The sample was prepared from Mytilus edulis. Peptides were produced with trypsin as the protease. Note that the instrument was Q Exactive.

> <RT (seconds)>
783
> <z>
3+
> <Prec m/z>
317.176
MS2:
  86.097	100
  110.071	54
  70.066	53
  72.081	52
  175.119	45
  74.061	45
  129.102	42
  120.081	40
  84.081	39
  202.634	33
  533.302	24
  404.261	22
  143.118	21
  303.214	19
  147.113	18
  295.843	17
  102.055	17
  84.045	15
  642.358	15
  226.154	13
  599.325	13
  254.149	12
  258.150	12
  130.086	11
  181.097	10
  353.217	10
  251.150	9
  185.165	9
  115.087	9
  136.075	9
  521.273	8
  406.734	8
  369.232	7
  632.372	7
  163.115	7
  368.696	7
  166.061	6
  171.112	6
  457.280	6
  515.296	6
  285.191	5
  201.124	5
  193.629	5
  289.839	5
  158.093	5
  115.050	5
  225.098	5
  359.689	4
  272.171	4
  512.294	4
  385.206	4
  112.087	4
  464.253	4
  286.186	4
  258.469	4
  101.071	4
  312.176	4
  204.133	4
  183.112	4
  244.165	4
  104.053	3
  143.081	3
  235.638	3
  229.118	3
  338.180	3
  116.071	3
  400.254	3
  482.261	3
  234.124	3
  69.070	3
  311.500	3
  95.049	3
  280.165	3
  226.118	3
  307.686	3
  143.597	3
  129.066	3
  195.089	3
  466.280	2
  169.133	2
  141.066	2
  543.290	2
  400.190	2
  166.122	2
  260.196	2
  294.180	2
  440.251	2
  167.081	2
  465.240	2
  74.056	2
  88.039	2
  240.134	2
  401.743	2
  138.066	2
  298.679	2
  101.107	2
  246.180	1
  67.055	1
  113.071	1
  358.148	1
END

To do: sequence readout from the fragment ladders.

The precursor has m/z 317.176 and charge 3+, which gives a neutral mass of 948.506 Da.

For the y series, read from the C-terminus and start from water plus a proton (19.018):
y1 175.119: +156.101 = R
y2 303.214: +128.095 = K
y3 404.261: +101.047 = T
y4 533.302: +129.041 = E
y5 632.372: +99.070 = V
Gap between the last y ion and the whole peptide (MH+): 317.14 = a stretch of undetermined residues

Partial sequence: [gap 317.14]VETKR.

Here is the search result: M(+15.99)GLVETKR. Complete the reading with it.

317.14 Da is M(+15.99)GL, whose residues add up to 317.141.
Peptide mass: 948.506 Da (calculated).

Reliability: very strong, 99%
Explained peaks: 72.081: Imm-V, 74.061: Imm-T, 84.045: Imm-E-18, 84.081: Imm-K-17, 86.097: Imm-L/I, 101.107: Imm-K, 102.055: Imm-E, 104.053: Imm-M, 112.087: Imm-R-17, 141.066: b2-64, 143.597: y2-17^2+, 158.093: y1-17, 175.119: y1, 193.629: y3-18^2+, 202.634: y3^2+, 254.149: b3-64, 258.150: y4-18^2+, 286.186: y2-17, 295.843: precursor-64^3+, 303.214: y2, 307.686: y5-18^2+, 311.500: precursor-17^3+, 353.217: b4-64, 401.743: y7^2+, 404.261: y3, 482.261: b5-64, 515.296: y4-18, 533.302: y4, 632.372: y5